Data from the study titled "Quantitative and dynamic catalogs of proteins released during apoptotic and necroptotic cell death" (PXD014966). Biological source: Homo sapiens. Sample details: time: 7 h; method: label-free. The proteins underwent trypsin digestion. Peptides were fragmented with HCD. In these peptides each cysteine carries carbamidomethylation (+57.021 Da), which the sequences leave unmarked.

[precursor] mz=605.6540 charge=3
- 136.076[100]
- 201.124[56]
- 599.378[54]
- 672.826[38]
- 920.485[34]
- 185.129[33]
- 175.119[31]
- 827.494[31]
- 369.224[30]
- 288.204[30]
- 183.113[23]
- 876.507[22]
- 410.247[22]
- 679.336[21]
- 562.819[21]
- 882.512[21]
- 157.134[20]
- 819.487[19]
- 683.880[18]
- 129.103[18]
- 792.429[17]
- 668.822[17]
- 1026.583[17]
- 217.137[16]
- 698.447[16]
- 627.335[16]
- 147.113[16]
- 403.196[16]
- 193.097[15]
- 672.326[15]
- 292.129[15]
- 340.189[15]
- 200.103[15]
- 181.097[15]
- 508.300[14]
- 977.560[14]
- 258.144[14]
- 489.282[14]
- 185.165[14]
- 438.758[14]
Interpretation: EVGYLEFTGPPQKPPR (0.99)
Modifications: none | Molecular formula: C84H127N21O24 | Monoisotopic mass: 1813.9363 Da | Error: +2.1 ppm | Backbone bonds with an ion: 8 of 15 | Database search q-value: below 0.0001 | Protein's organism: Homo sapiens | Stretches of unproven order: E1-Y4, P10-K13
Matched peaks: 136.076: immonium Y, 175.119: y1, 201.124: a2, 258.144: a3, 369.224: y3, 403.196: int FTGP, 410.247: y7++, 438.758: y8++, 489.282: y9++, 562.819: y10++, 627.335: y11++, 683.880: y12++, 819.487: y7, 876.507: y8, 977.560: y9